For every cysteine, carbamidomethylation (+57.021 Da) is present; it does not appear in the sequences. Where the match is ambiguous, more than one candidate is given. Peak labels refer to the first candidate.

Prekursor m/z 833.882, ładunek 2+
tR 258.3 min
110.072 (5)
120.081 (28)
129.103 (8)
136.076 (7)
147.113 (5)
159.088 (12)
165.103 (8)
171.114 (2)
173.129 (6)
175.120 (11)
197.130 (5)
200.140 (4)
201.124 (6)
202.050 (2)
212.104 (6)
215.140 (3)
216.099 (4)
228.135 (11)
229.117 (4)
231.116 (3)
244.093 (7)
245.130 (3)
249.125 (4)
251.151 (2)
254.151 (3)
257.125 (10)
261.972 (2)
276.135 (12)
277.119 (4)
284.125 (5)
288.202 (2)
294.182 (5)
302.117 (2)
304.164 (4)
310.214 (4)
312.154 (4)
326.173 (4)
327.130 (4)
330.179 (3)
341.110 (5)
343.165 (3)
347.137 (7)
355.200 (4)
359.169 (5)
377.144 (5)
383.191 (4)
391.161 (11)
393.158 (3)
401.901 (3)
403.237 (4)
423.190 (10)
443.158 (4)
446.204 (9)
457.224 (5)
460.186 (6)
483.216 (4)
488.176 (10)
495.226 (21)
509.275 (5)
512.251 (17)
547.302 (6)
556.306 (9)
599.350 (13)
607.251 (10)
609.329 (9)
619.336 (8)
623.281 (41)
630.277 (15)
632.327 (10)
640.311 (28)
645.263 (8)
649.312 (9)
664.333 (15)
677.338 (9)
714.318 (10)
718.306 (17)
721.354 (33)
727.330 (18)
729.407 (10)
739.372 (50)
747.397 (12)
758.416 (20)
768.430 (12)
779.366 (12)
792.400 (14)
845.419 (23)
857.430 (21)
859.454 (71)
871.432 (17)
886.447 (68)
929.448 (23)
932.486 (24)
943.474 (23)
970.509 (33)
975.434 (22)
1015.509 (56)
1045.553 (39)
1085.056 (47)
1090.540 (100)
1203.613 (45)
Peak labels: y1 (147.113), y2 (294.182), y3 (512.251), y4 (640.311), y5 (739.372), y6 (886.447), b2 (276.135), b3 (391.161), y1-H2O (129.103), y3-NH3 (495.226), y4-NH3 (623.281), b4-NH3 (488.176), DNF internal (377.144), VQW(diox) internal (446.204), F immonium (120.081)
Match: FQDNFEFVQW(diox)FK
Reliability: 85%
Also possible: something unlisted - 15%
Molecular formula: C81H103N17O22
Bonds covered: 8 of 11
Measured neutral mass: 1665.749 Da
Residues the ladder does not order: F1-Q2, N4-E6

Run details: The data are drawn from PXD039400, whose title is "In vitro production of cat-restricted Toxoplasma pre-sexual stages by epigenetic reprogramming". The study covers Homo sapiens and Toxoplasma gondii RH. The study tests whether the transcription factors AP2XII-1 and AP2XI-2 repress merozoite genes in Toxoplasma tachyzoites. Human fibroblasts were infected with an RH strain in which both factors carry auxin-inducible degrons. The cells were treated with indole-3-acetic acid for 24, 32 or 48 h or mock-treated, and whole-proteome changes were measured in three biological replicates per condition. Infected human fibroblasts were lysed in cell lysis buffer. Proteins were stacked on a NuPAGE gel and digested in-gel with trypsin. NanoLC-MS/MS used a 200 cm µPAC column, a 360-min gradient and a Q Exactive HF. The sample: strain: RH AP2XII-1 mAID / AP2XI-2 mAID; material: infected human foreskin fibroblast cells; genotype: AP2XII-1 and AP2XI-2 conditional double knockdown (auxin-inducible degron); treatment: indole-3-acetic acid (AP2 depletion); time: 48 h; medium: DMEM with 10% fetal bovine serum. The digestion used trypsin. Acquired on Q Exactive HF.